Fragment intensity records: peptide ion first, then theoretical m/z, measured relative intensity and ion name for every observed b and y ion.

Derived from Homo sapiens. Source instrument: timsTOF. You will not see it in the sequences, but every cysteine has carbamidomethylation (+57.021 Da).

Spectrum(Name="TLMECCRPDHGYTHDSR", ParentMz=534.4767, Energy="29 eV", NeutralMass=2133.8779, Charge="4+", msms=[(215.1390, 58, "b2"), (262.1510, 38, "y2"), (377.1779, 29, "y3"), (486.7177, 53, "y8(2+)"), (514.2368, 33, "y4"), (592.7576, 57, "y10(2+)"), (615.2845, 66, "y5"), (635.2527, 43, "b5"), (670.8082, 43, "y11(2+)"), (679.2759, 100, "b11(2+)"), (750.8235, 60, "y12(2+)"), (778.3478, 44, "y6"), (830.8388, 47, "y13(2+)"), (835.3693, 15, "y7"), (895.3601, 36, "y14(2+)"), (972.4282, 32, "y8"), (1087.4552, 17, "y9")])

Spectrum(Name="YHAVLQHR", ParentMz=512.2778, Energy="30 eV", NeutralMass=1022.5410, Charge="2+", msms=[(301.1295, 24, "b2"), (312.1779, 18, "y2"), (372.1666, 36, "b3"), (440.2365, 26, "y3"), (471.2350, 20, "b4"), (553.3205, 23, "y4"), (584.3191, 16, "b5"), (652.3889, 23, "y5"), (723.4260, 100, "y6"), (849.4366, 25, "b7"), (860.4849, 16, "y7")])

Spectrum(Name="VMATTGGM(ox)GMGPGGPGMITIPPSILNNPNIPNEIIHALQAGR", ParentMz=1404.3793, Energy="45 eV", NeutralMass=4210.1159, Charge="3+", msms=[(231.1162, 24, "b2"), (544.3202, 79, "y5"), (618.2916, 72, "b7"), (822.3484, 29, "b9"), (1189.6506, 100, "y22(2+)"), (1246.1926, 44, "y23(2+)"), (1318.7227, 27, "y12")])

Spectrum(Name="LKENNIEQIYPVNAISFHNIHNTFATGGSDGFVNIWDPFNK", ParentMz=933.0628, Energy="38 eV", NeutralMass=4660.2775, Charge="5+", msms=[(243.1396, 58, "b4(2+)"), (261.1557, 40, "y2"), (460.2372, 36, "y7(2+)"), (485.2536, 81, "b8(2+)"), (505.2769, 15, "y4"), (517.2587, 87, "y8(2+)"), (541.7957, 98, "b9(2+)"), (566.7929, 51, "y9(2+)"), (599.3148, 42, "b5"), (620.3038, 32, "y5"), (806.3832, 33, "y6"), (841.4414, 58, "b7"), (912.9312, 100, "y17(2+)"), (913.9860, 59, "b16(2+)"), (919.4672, 44, "y7"), (969.5000, 39, "b8"), (1033.5101, 50, "y8"), (1082.5841, 57, "b9"), (1094.0107, 65, "y20(2+)"), (1238.1426, 27, "b21(2+)")])

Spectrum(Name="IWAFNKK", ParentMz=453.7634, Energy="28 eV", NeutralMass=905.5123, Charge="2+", msms=[(275.2078, 10, "y2"), (300.1707, 30, "b2"), (389.2507, 9, "y3"), (536.3191, 21, "y4"), (607.3562, 100, "y5"), (793.4355, 14, "y6")])

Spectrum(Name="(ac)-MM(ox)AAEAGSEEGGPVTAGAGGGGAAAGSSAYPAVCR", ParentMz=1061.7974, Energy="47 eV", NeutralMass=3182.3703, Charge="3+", msms=[(392.1308, 77, "b3"), (463.1680, 42, "b4"), (592.2106, 38, "b5"), (602.3079, 45, "y5"), (720.2691, 100, "b7"), (765.3712, 61, "y6"), (854.3970, 60, "y20(2+)"), (1010.4724, 81, "y9"), (1067.4939, 35, "y10"), (1261.0723, 62, "y29(2+)"), (1396.6306, 45, "y32(2+)")])

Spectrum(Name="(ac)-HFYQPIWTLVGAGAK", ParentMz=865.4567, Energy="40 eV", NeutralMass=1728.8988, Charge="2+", msms=[(327.1452, 100, "b2"), (346.2085, 57, "y4"), (403.2299, 47, "y5"), (490.2085, 27, "b3"), (502.2984, 46, "y6"), (615.3824, 37, "y7"), (618.2671, 37, "b4"), (715.3198, 34, "b5"), (716.4301, 42, "y8"), (828.4039, 49, "b6"), (1014.4832, 85, "b7"), (1015.5935, 49, "y10"), (1112.6462, 62, "y11"), (1115.5309, 38, "b8"), (1228.6150, 24, "b9"), (1240.7048, 58, "y12"), (1327.6833, 33, "b10"), (1403.7682, 31, "y13")])

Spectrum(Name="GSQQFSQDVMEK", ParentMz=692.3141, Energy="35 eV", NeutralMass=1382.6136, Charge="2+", msms=[(273.1194, 77, "b3"), (276.1554, 100, "y2"), (401.1779, 32, "b4"), (407.1959, 59, "y3"), (506.2643, 92, "y4"), (548.2463, 66, "b5"), (621.2913, 36, "y5"), (749.3498, 32, "y6"), (836.3818, 60, "y7"), (977.4323, 33, "b9"), (983.4503, 78, "y8"), (1108.4728, 40, "b10"), (1111.5088, 32, "y9")])

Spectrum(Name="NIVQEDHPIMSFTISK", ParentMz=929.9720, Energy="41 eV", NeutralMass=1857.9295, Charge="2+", msms=[(347.2289, 100, "y3"), (682.3770, 65, "y6"), (699.3308, 31, "b6"), (836.3897, 48, "b7"), (1023.5543, 24, "y9"), (1404.6827, 28, "y12"), (1512.7151, 48, "b13")])

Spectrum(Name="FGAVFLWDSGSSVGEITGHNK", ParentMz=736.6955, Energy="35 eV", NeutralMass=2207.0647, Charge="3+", msms=[(205.0972, 12, "b2"), (261.1557, 9, "y2"), (276.1343, 49, "b3"), (335.1876, 12, "y6(2+)"), (375.2027, 36, "b4"), (398.2146, 14, "y3"), (399.7089, 7, "y7(2+)"), (428.2196, 14, "y8(2+)"), (455.2361, 37, "y4"), (477.7538, 16, "y9(2+)"), (521.2698, 30, "y10(2+)"), (522.2711, 19, "b5"), (556.2838, 42, "y5"), (564.7858, 4, "y11(2+)"), (593.2966, 9, "y12(2+)"), (635.3552, 43, "b6"), (636.8126, 20, "y13(2+)"), (669.3679, 27, "y6"), (694.3260, 66, "y14(2+)"), (787.3657, 65, "y15(2+)"), (798.4105, 10, "y7"), (821.4344, 9, "b7"), (843.9077, 57, "y16(2+)"), (855.4319, 67, "y8"), (917.4420, 100, "y17(2+)"), (936.4614, 13, "b8"), (954.5003, 25, "y9"), (966.9761, 9, "y18(2+)"), (1002.4947, 10, "y19(2+)"), (1023.4935, 9, "b9"), (1031.0055, 16, "y20(2+)"), (1031.4869, 12, "b20(2+)"), (1041.5323, 14, "y10"), (1080.5149, 7, "b10"), (1128.5643, 5, "y11"), (1167.5470, 7, "b11"), (1185.5858, 7, "y12"), (1254.5790, 5, "b12"), (1272.6179, 11, "y13"), (1387.6448, 22, "y14"), (1410.6688, 7, "b14"), (1539.7114, 7, "b15"), (1573.7241, 4, "y15"), (1686.8082, 4, "y16")])